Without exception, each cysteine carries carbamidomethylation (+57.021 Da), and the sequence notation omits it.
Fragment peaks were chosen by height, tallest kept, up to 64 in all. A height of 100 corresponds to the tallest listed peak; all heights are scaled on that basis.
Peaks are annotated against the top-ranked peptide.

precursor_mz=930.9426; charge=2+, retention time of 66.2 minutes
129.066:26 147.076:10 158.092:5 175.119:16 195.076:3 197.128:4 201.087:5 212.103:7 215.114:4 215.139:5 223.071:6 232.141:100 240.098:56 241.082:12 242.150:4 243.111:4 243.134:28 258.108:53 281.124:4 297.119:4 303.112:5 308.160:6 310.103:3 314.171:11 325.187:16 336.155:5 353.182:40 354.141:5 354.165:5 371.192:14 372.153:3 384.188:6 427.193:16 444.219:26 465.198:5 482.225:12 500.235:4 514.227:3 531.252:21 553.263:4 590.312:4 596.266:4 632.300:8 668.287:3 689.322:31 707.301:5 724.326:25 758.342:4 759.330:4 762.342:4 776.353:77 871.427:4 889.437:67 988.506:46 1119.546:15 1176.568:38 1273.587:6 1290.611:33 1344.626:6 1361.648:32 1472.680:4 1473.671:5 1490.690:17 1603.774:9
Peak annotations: y1 = 175.12, y2 = 232.14, y4 = 444.22, y5 = 531.25, y6 = 632.30, y7 = 689.32, y8 = 776.35, y9 = 889.44, y10 = 988.51, y11 = 1119.55, y12 = 1176.57, y13 = 1290.61, y14 = 1361.65, y15 = 1490.69, y16 = 1603.77, b2 = 258.11, b3 = 371.19, b4 = 500.24, y1-NH3 = 158.09, y2-NH3 = 215.11, y4-NH3 = 427.19, y5-NH3 = 514.23, y8-H2O = 758.34, y8-NH3 = 759.33, y9-H2O = 871.43, y13-NH3 = 1273.59, y14-NH3 = 1344.63, y15-H2O = 1472.68, y15-NH3 = 1473.67, b2-H2O = 240.10, b2-NH3 = 241.08, b3-H2O = 353.18, b3-NH3 = 354.17, b4-H2O = 482.23, b5-H2O = 553.26, b6-NH3 = 668.29, b7-H2O = 724.33, int. EA = 201.09, int. LE-CO = 215.14, int. QL = 242.15, int. ANG = 243.11, int. LE = 243.13, int. NGM = 303.11, int. LEA = 314.17, int. EANG = 372.15
Best candidate: EQLEANGMVISGTSPDGR
Assignment confidence: secure, 99%
Formula: C75H125N23O30S
Theoretical neutral mass: 1859.8683 Da
Protein match: CTP synthase (pyrG, P65923)
Protein's organism: Staphylococcus aureus
Order not fixed by the main ion series: E1-Q2, P15-D16

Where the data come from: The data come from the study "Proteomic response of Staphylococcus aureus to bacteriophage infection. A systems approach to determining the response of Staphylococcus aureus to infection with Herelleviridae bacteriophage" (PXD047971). Species of origin: Staphylococcus aureus. Conditions of this sample: strain: SA191REV (sequence type 239); material: cells; medium: LB. Digestion: trypsin. For these measurements the instrument was Q Exactive HF.